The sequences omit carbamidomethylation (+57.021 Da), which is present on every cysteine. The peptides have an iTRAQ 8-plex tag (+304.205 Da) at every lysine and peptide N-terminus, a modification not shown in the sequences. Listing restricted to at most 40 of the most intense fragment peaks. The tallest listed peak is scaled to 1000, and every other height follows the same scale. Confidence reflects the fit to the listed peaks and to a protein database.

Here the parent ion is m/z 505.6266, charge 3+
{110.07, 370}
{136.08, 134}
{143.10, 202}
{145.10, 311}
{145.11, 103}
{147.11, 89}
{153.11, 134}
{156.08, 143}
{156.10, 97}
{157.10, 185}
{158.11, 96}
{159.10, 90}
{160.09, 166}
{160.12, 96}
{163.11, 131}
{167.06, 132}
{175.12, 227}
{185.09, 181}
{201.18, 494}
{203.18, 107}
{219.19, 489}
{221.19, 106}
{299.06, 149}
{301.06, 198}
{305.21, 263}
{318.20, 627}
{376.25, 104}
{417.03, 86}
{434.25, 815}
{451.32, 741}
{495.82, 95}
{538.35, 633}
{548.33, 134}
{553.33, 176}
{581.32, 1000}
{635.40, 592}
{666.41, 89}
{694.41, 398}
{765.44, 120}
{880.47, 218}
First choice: EFLADPSK
P(correct): 99%
Other contenders: none in contention
PTMs: only the fixed ones
Intensity explained: 57%
Organism: Penaeus vannamei
Measured neutral mass: 1513.858 Da
Order not shown by the fragments: none
What each peak is:
{110.07, 370} = ?
{136.08, 134} = ?
{143.10, 202} = ?
{145.10, 311} = ?
{145.11, 103} = ?
{147.11, 89} = ?
{153.11, 134} = ?
{156.08, 143} = ?
{156.10, 97} = ?
{157.10, 185} = PS-CO internal
{158.11, 96} = ?
{159.10, 90} = ?
{160.09, 166} = ?
{160.12, 96} = ?
{163.11, 131} = ?
{167.06, 132} = ?
{175.12, 227} = ?
{185.09, 181} = PS internal
{201.18, 494} = ?
{203.18, 107} = ?
{219.19, 489} = ?
{221.19, 106} = ?
{299.06, 149} = ?
{301.06, 198} = ?
{305.21, 263} = whole tag
{318.20, 627} = y3++
{376.25, 104} = ?
{417.03, 86} = ?
{434.25, 815} = b1
{451.32, 741} = y1
{495.82, 95} = ?
{538.35, 633} = y2
{548.33, 134} = ?
{553.33, 176} = a2
{581.32, 1000} = b2
{635.40, 592} = y3
{666.41, 89} = a3
{694.41, 398} = b3
{765.44, 120} = b4
{880.47, 218} = b5

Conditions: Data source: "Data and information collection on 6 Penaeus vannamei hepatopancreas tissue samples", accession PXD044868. The sample was obtained from Penaeus vannamei. The peptides come from proteins digested with trypsin. The instrument in this experiment was Q Exactive HF.